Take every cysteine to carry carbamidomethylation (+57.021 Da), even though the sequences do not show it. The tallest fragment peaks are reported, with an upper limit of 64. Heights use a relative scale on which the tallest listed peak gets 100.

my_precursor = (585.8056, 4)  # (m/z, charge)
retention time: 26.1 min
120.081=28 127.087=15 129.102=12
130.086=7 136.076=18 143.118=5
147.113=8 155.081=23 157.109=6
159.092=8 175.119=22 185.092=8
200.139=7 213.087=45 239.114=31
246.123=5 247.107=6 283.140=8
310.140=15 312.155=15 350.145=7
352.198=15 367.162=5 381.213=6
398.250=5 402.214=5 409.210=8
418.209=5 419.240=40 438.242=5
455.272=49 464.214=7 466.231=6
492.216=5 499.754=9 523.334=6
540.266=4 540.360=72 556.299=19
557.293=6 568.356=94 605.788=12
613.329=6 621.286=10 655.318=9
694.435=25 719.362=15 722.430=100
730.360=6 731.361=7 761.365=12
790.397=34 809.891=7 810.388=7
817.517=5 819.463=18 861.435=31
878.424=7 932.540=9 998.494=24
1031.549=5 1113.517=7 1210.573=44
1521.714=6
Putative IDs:
- RQLGLPGPPDVPDHAAYHPFR (prob. 99%)
Modifications: none | Elemental formula: C107H158N32O28 | Error: +0.4 ppm | Share of listed intensity explained: 81% | Bonds covered: 15 of 20 | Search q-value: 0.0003 | Precursor neutral mass: 2339.193 Da | Residues whose order the peaks leave open: R1-L3, P6-G7, P9-D10, P19-F20
Labelled peaks: 175.119 y1, 419.240 y3, 556.299 y4, 719.362 y5, 790.397 y6, 861.435 y7, 998.494 y8, 499.754 y8++, 1113.517 y9, 1210.573 y10, 605.788 y10++, 655.318 y11++, 1521.714 y13, 761.365 y13++, 809.891 y14++, 540.266 y14+++, 398.250 b3, 455.272 b4, 568.356 b5, 722.430 b7, 157.109 y1-H2O, 402.214 y3-NH3, 438.242 b4-NH3, 540.360 a5, 694.435 a7, 127.087 int. PG-CO, 155.081 int. PG, 185.092 int. PD-CO, 213.087 int. PD, 310.140 int. PPD, 312.155 int. PDV, 350.145 int. PDH, 367.162 int. GPPD, 409.210 int. PPDV, 464.214 int. PGPPD, 492.216 int. PDHAA, 621.286 int. PPDVPD, 120.081 F immonium, 136.076 Y immonium, 810.388 y14++ 13C

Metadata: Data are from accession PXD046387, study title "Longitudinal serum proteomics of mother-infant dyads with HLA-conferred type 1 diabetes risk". Biological source: Homo sapiens. Conditions of this sample: material: serum; clinical group: HLA-conferred type 1 diabetes risk; time: time of delivery. Proteins were cut into peptides with trypsin. Setup: Q Exactive HF, HCD.